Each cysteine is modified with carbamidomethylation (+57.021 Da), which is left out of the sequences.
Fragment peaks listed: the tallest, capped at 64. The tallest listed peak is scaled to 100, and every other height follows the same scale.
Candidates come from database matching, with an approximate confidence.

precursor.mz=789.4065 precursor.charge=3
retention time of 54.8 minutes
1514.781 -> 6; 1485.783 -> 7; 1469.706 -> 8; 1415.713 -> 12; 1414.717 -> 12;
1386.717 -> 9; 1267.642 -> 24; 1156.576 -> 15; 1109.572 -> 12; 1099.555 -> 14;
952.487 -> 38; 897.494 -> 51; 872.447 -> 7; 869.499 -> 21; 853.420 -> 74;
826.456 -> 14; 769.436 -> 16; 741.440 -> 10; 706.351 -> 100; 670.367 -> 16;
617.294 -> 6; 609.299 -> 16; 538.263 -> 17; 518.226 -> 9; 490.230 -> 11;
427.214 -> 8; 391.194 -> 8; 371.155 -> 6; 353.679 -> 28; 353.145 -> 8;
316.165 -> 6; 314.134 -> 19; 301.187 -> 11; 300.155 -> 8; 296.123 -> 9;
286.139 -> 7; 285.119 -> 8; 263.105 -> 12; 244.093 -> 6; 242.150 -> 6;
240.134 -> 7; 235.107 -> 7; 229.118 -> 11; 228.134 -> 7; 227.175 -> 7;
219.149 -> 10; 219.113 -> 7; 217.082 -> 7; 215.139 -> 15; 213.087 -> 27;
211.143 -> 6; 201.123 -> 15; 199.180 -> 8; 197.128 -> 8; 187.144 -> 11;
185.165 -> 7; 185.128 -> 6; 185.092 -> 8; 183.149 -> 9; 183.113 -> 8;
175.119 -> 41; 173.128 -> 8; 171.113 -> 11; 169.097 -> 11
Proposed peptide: IRDWVVGAPDTGFVFPAFTDR, 0.99
Elemental formula: C111H160N28O30
Theoretical neutral mass: 2365.1855 Da
Mass error: +5.1 ppm
Explained intensity: 73%
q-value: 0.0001
Taxon: Roseburia intestinalis
Neutral mass: 2365.198 Da
Order not fixed by the main ion series: I1-V5, P9-D10, T19-D20
Marked peaks: AP internal at 169.097, y1 at 175.119, PD-CO internal at 185.092, PD internal at 213.087, DT internal at 217.082, AF internal at 219.113, VGA internal at 228.134, PDT-H2O internal at 296.123, PDT internal at 314.134, FPA internal at 316.165, y6++ at 353.679, PDTG internal at 371.155, y3 at 391.194, y7++ at 427.214, PDTGF internal at 518.226, y4 at 538.263, y5 at 609.299, PDTGFV internal at 617.294, b5 at 670.367, y6 at 706.351, a6 at 741.440, b6 at 769.436, b7 at 826.456, y7 at 853.420, a8 at 869.499, b8 at 897.494, y8 at 952.487, y9 at 1099.555, b10 at 1109.572, y10 at 1156.576, b12 at 1267.642, a13 at 1386.717, b13 at 1414.717, b13 isotope at 1415.713, y13 at 1469.706

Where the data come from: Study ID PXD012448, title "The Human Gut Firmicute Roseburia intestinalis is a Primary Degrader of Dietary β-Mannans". The material is from Roseburia intestinalis L1-82. Sample conditions: strain: L1-82; genome: PRJNA30005; medium: YCFA with 0.5% glucose; time: mid-exponential phase. The digesting enzyme was trypsin. The mass spectrometer used was Q Exactive, with HCD as the fragmentation method.